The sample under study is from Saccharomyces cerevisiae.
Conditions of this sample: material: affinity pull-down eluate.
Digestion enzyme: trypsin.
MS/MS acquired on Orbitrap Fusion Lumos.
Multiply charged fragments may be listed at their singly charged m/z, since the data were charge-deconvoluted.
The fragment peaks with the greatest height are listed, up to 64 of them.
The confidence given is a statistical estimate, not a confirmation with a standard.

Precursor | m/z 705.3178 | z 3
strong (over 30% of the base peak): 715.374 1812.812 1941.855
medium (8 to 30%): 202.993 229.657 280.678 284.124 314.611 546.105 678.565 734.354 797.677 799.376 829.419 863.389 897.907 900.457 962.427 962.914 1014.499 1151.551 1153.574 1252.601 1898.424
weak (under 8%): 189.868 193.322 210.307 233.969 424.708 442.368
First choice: ATESEETNTHNANPNETVR
Assignment confidence: very strong, 99%
Modifications: none
Error: +0.4 ppm
Explained intensity: 73%
Bonds covered: 10 of 18
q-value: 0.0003
Species: Saccharomyces cerevisiae
Observed mass: 2112.932 Da
Assigned peaks: 284.124 = b3-H2O | 715.374 = y6 | 734.354 = y13²⁺ | 829.419 = y7 | 863.389 = y15²⁺ | 897.907 = y16-H2O²⁺ | 900.457 = y8 | 962.427 = y17-H2O²⁺ | 962.914 = y17-NH3²⁺ | 1014.499 = y9 | 1151.551 = y10 | 1252.601 = y11 | 1812.812 = y16 | 1941.855 = y17